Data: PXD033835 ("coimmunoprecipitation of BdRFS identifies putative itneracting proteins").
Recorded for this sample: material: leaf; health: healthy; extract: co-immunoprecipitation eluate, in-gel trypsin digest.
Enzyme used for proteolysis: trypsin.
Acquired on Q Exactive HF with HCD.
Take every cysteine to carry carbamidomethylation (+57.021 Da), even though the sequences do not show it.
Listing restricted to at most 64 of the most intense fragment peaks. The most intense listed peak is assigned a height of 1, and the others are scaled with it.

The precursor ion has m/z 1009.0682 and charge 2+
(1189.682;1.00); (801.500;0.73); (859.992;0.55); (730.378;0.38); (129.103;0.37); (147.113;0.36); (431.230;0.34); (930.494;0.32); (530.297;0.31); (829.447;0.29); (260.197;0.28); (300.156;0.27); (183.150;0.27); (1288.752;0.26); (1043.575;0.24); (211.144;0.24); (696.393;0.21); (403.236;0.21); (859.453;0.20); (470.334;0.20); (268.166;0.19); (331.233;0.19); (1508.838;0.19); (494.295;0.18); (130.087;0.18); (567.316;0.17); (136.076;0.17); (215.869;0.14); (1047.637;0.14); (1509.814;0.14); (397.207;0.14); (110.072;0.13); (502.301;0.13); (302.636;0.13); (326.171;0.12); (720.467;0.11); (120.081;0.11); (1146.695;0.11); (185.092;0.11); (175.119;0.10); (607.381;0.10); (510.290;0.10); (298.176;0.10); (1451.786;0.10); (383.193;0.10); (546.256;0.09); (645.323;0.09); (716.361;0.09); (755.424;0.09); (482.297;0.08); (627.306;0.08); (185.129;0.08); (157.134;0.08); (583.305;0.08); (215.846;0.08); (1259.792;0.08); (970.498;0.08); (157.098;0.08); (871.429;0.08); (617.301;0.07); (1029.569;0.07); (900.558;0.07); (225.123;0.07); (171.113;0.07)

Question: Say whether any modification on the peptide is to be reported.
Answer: Nope.

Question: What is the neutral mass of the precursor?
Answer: M = (m/z − 1.00728) × 2 = 2016.122 Da.

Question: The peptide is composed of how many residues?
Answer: Length: 19 residues.

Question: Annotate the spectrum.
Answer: 147.11 y_1 +K, 260.20 y_2 +I, 470.33 y_4 +PL, 607.38 y_5 +H, 801.50 y_7 +PP, 900.56 y_8 +V, 1047.64 y_9 +F, 1146.70 y_10 +V, 1259.79 y_11 +L, 185.09 b_2 +SP, 298.18 b_3 +L, 627.31 b_7, 871.43 b_9 +ML, 970.50 b_10 +V, 129.10 y_1-H2O, 130.09 y_1-NH3, 157.10 a_2, 110.07 H immonium, 120.08 F immonium

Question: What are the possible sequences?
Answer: SPLSGGQMLVFVPPHPLIK
Certainty: 0.99

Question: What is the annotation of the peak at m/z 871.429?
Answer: The ion at m/z 871.429 is b_9, corresponding to the first 9 residues (SPLSGGQML), charge 1+.

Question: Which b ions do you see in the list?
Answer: b2, b3, b7, b9 and b10.